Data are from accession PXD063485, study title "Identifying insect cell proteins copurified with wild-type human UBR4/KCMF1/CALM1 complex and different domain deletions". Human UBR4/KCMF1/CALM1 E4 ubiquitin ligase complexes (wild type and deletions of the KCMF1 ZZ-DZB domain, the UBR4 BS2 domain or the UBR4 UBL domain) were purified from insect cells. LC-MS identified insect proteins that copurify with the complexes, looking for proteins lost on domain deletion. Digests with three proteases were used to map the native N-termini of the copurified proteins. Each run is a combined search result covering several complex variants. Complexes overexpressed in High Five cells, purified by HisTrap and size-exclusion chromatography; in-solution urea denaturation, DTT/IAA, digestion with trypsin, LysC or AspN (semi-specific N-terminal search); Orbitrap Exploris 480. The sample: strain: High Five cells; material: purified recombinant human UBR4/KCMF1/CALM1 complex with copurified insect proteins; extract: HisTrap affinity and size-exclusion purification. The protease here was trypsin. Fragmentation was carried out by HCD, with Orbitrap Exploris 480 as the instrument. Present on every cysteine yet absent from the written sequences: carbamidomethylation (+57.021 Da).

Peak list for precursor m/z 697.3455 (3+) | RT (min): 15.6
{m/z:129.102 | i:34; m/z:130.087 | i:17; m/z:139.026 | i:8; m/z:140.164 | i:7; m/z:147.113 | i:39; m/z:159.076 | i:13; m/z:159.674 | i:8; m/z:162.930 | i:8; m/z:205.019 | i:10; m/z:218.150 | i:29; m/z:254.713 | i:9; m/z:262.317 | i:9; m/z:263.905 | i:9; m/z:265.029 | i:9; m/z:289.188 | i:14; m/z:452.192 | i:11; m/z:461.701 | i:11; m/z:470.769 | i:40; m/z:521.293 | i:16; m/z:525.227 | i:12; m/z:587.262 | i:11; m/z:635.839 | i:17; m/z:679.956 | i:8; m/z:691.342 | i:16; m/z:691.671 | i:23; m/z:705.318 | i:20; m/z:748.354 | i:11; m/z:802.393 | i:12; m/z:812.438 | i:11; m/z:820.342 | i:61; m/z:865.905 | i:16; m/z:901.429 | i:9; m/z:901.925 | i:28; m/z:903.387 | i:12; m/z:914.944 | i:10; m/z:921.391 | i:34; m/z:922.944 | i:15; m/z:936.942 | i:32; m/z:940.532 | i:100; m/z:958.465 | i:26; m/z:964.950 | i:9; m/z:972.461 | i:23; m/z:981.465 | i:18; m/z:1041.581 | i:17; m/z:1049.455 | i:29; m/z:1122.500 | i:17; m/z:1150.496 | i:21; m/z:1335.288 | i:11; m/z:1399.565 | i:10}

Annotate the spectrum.
147.113 y1, 218.150 y2, 289.188 y3, 940.532 y9, 470.769 y9^2, 1041.581 y10, 521.293 y10^2, 159.076 b2, 705.318 b7, 820.342 b8, 921.391 b9, 1049.455 b10, 525.227 b10^2, 1150.496 b11, 865.905 b16^2, 901.429 b17^2, 936.942 b18^2, 972.461 b19^2, 129.102 y1-H2O, 130.087 y1-NH3, 903.387 b9-H2O, 452.192 b9-H2O^2, 1122.500 a11, 691.342 p-H2O^3, 691.671 p-NH3^3

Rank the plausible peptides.
ASSRSSEDTQTPAQRQAAAK - 0.99